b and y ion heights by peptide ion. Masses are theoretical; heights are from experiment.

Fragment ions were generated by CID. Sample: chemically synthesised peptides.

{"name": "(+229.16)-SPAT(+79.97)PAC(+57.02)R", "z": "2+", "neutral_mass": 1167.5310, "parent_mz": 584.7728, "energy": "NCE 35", "peaks": [[503.239,1000,"y4"],[317.202,90,"b1"],[852.343,50,"y7"],[175.119,40,"y1"],[426.675,40,"y7 2+"],[485.292,40,"b3"],[666.306,40,"b4"],[335.150,30,"y2"],[755.291,30,"y6"],[834.396,30,"b6"],[414.255,20,"b2"],[994.427,20,"b7"]]}

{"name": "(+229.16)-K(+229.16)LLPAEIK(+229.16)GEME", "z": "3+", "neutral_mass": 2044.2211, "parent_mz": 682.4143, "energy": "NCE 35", "peaks": [[407.302,1000,"b3 2+"],[350.760,650,"b2 2+"],[1232.639,600,"y9"],[555.868,513,"b6 2+"],[408.144,338,"y3"],[884.071,288,"b10 2+"],[813.596,263,"b3"],[791.039,225,"b8 2+"],[294.218,213,"b1 2+"],[616.823,213,"y9 2+"],[935.507,188,"y6"],[822.423,175,"y5"],[491.347,113,"b5 2+"],[587.428,113,"b1"],[700.512,113,"b2"],[612.410,100,"b7 2+"],[673.365,100,"y10 2+"],[1064.550,75,"y7"],[819.550,62,"b9 2+"],[279.101,50,"y2"],[465.165,50,"y4"],[1135.587,50,"y8"],[949.591,38,"b11 2+"],[1345.724,38,"y10"],[411.715,25,"y5 2+"],[455.828,25,"b4 2+"],[981.686,25,"b5"],[1110.729,25,"b6"],[1223.813,25,"b7"],[910.649,13,"b4"]]}

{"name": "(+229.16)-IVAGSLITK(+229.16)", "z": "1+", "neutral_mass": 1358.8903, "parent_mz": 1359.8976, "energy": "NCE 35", "peaks": [[883.581,1000,"b7"],[770.497,820,"b6"],[1017.651,620,"y8"],[657.413,540,"b5"],[918.582,490,"y7"],[984.629,490,"b8"],[847.545,360,"y6"],[477.323,270,"y2"],[590.407,230,"y3"],[570.381,190,"b4"],[513.360,180,"b3"],[442.323,150,"b2"],[703.492,140,"y4"],[790.524,120,"y5"]]}

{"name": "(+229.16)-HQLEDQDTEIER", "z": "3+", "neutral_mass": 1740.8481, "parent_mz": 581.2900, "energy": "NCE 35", "peaks": [[548.267,1000,"b7 2+"],[369.211,850,"b4 2+"],[426.724,850,"b5 2+"],[762.363,700,"y6"],[647.336,610,"y5"],[490.754,590,"b6 2+"],[495.288,460,"b2"],[304.690,440,"b3 2+"],[367.229,390,"b1"],[1005.448,340,"y8"],[417.246,310,"y3"],[546.288,290,"y4"],[608.372,290,"b3"],[248.147,280,"b2 2+"],[890.421,270,"y7"],[737.414,260,"b4"],[852.441,180,"b5"],[1134.491,160,"y9"],[598.791,140,"b8 2+"],[784.375,140,"b11 2+"],[719.854,100,"b10 2+"],[503.228,90,"y8 2+"],[445.714,70,"y7 2+"],[688.320,60,"y11 2+"],[567.749,50,"y9 2+"],[175.119,40,"y1"],[624.291,30,"y10 2+"],[184.118,20,"b1 2+"],[980.500,20,"b6"],[1095.527,20,"b7"],[324.172,10,"y5 2+"],[1247.575,10,"y10"]]}

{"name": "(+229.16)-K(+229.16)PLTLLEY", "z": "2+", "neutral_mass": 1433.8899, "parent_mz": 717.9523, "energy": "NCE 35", "peaks": [[627.415,1000,"b7 2+"],[562.894,570,"b6 2+"],[506.352,430,"b5 2+"],[587.428,200,"b1"],[449.810,170,"b4 2+"],[848.476,50,"y7"],[1011.697,50,"b5"],[1124.781,50,"b6"],[898.613,30,"b4"],[638.340,20,"y5"],[797.565,20,"b3"]]}

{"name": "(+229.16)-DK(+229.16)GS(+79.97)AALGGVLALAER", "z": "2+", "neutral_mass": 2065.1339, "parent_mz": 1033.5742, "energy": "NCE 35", "peaks": [[997.512,1000,"b5"],[828.494,990,"y8"],[861.479,990,"y15 2+"],[998.599,930,"y10"],[1140.674,820,"y12"],[885.515,630,"y9"],[559.320,430,"y5"],[1069.636,330,"y11"],[789.936,320,"b12 2+"],[771.472,290,"y7"],[1181.633,290,"b7"],[672.404,270,"y6"],[759.477,250,"b3"],[926.475,240,"b4"],[1068.549,230,"b6"],[1721.951,230,"y15"],[946.518,220,"b15 2+"],[702.455,190,"b2"],[345.197,180,"b1"],[846.479,180,"b13 2+"],[1892.029,170,"b15"],[881.997,160,"b14 2+"],[1238.655,160,"b8"],[1691.950,150,"b13"],[488.283,110,"y4"],[654.340,110,"y13 2+"],[754.418,110,"b11 2+"],[1295.676,110,"b9"],[1364.693,110,"y14"],[375.199,90,"y3"],[648.342,90,"b9 2+"],[1307.672,90,"y13"],[1394.745,90,"b10"],[1507.829,90,"b11"],[1578.866,80,"b12"],[570.840,50,"y12 2+"],[414.751,40,"y8 2+"],[697.876,40,"b10 2+"],[443.261,30,"y9 2+"],[535.322,30,"y11 2+"],[619.831,30,"b8 2+"],[1762.987,30,"b14"],[304.162,10,"y2"]]}

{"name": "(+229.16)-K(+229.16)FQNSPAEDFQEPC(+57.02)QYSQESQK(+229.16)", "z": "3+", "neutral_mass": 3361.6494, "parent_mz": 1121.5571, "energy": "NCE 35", "peaks": [[940.483,1000,"b12 2+"],[1483.705,650,"y10"],[875.962,420,"b11 2+"],[738.398,380,"b9 2+"],[935.500,330,"y6"],[742.356,310,"y10 2+"],[1098.563,200,"y7"],[1879.959,190,"b12"],[1386.652,160,"y9"],[811.933,150,"b10 2+"],[1214.586,150,"b16 2+"],[591.366,130,"y3"],[1063.630,110,"b5"],[720.409,100,"y4"],[1475.789,100,"b9"],[848.468,80,"y5"],[1069.025,80,"b14 2+"],[1887.874,80,"y13"],[680.885,70,"b8 2+"],[1494.198,70,"b21 2+"],[1612.747,70,"y11"],[1750.917,70,"b11"],[862.555,60,"b3"],[976.598,60,"b4"],[1226.621,60,"y8"],[1258.102,60,"b17 2+"],[1622.858,60,"b10"],[616.364,50,"b7 2+"],[1150.521,50,"y17 2+"],[1360.763,50,"b8"],[376.276,40,"y1"],[989.010,40,"b13 2+"],[1133.054,40,"b15 2+"],[1430.168,40,"b20 2+"],[504.334,30,"y2"],[549.785,30,"y7 2+"],[734.497,30,"b2"],[806.877,30,"y11 2+"],[944.441,30,"y13 2+"],[1231.720,30,"b7"],[1322.131,30,"b18 2+"],[532.319,20,"b5 2+"],[587.428,20,"b1"],[870.907,20,"y12 2+"],[1388.622,20,"y21 2+"],[1740.806,20,"y12"],[488.803,10,"b4 2+"],[1315.087,10,"y20 2+"]]}

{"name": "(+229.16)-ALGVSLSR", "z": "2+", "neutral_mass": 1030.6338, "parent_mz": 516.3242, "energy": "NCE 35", "peaks": [[657.413,1000,"b5"],[731.441,930,"y7"],[857.529,790,"b7"],[570.381,770,"b4"],[618.357,750,"y6"],[770.497,620,"b6"],[301.207,580,"b1"],[414.291,520,"b2"],[471.313,380,"b3"],[175.119,370,"y1"],[462.267,190,"y4"],[561.336,110,"y5"],[375.235,80,"y3"],[262.151,60,"y2"],[231.637,20,"y4 2+"]]}